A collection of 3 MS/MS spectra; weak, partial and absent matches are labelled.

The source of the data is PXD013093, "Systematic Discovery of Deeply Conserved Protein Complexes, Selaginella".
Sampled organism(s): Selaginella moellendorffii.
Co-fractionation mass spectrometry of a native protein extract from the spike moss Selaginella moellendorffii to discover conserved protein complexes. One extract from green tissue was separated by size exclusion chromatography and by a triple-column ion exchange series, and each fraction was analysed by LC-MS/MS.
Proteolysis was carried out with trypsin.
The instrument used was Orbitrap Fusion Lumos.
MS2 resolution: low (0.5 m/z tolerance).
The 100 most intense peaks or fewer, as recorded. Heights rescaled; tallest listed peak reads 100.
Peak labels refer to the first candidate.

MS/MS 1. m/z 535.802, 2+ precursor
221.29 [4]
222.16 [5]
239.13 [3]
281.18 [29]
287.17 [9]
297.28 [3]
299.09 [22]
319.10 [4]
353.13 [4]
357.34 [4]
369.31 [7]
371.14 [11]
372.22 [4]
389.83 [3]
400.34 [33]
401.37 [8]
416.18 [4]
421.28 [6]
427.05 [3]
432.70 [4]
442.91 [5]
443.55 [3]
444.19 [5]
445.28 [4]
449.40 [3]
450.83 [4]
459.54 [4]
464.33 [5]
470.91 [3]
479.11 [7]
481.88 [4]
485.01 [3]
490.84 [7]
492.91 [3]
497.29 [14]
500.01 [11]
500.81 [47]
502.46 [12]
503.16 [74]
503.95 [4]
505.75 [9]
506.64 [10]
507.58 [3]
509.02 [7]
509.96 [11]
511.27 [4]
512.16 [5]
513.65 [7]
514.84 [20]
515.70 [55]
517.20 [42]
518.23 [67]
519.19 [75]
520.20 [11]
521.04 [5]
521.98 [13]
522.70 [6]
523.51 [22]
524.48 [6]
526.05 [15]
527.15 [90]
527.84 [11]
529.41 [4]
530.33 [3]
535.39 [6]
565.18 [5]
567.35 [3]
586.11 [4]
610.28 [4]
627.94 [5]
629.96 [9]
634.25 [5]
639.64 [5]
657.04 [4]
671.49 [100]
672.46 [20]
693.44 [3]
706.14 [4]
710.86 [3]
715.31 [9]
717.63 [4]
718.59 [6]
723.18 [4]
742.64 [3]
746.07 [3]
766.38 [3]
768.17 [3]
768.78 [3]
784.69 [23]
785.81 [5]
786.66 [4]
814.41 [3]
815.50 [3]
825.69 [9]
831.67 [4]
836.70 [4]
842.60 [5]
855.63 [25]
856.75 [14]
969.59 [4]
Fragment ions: {"287.17": "b3", "357.34": "y3-H2O", "400.34": "b4", "401.37": "b4+i", "497.29": "b5", "503.16": "y4", "527.15": "prec-H2O^2", "671.49": "y6", "672.46": "y6+i", "784.69": "y7", "785.81": "y7+i", "855.63": "y8", "856.75": "y8+i"}
Candidates, best first:
1. NTALPAQISR (outside chance)

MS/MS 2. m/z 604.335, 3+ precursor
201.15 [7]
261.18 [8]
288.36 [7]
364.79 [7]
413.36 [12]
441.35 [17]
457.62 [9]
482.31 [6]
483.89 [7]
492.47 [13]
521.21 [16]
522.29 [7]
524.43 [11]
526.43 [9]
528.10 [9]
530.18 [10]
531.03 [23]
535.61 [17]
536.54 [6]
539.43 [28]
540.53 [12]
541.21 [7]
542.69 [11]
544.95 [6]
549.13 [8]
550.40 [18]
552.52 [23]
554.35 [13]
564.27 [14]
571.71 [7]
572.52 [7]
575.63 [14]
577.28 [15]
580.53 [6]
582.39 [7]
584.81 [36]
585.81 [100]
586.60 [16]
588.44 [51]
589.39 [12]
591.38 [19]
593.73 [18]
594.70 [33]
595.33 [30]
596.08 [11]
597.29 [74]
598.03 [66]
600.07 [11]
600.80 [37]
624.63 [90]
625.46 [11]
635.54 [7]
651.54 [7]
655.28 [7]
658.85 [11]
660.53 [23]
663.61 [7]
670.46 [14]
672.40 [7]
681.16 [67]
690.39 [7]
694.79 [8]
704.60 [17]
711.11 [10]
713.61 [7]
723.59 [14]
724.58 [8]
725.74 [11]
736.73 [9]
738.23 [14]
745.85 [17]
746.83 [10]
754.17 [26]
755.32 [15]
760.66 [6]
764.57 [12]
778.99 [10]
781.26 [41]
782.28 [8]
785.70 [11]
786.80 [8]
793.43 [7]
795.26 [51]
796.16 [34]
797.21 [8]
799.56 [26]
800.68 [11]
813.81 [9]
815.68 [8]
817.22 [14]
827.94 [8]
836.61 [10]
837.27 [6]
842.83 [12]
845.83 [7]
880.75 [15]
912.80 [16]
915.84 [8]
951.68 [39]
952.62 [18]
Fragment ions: none
Candidates, best first: no confident match

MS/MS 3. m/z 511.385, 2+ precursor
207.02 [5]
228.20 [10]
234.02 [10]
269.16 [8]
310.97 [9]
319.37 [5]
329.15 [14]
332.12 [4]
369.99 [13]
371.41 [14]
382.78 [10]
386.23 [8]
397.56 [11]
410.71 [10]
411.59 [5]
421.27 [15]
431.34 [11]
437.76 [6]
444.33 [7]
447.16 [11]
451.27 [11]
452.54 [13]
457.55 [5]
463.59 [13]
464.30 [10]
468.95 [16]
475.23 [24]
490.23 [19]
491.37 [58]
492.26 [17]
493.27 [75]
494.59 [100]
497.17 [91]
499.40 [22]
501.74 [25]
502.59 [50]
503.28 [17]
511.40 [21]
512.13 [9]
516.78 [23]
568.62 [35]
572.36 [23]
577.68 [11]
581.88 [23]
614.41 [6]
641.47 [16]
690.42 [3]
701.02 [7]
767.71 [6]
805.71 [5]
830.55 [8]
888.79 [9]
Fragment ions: none
Candidates, best first: unidentified